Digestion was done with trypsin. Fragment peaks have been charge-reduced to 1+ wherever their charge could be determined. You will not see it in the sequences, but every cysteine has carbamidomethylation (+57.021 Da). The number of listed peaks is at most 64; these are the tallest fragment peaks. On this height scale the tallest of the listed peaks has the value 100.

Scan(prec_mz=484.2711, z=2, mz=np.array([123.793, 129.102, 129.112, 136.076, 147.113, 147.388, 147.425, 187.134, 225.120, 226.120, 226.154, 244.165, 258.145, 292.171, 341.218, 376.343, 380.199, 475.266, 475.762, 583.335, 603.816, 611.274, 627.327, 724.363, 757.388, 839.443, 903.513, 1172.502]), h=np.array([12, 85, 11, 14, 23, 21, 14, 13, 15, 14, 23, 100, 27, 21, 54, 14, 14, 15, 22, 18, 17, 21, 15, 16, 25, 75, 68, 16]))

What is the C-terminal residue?
Lysine (K).

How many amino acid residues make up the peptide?
8 residues in total.

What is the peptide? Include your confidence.
#1 KPTWNPPK (99%)

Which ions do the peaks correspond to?
147.113 (y1 +K) | 244.165 (y2 +P) | 341.218 (y3 +P) | 839.443 (y7) | 226.154 (b2 +KP) | 627.327 (b5 +TWN) | 129.102 (y1-18) | 475.266 (parent-18(2+)) | 475.762 (parent-17(2+))

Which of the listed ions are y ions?
y1, y2, y3 and y7.

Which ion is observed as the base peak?
m/z 244.165 is labelled y2, which refers to the last 2 residues (PK), charge 1+.

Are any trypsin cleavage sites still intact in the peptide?
There are none.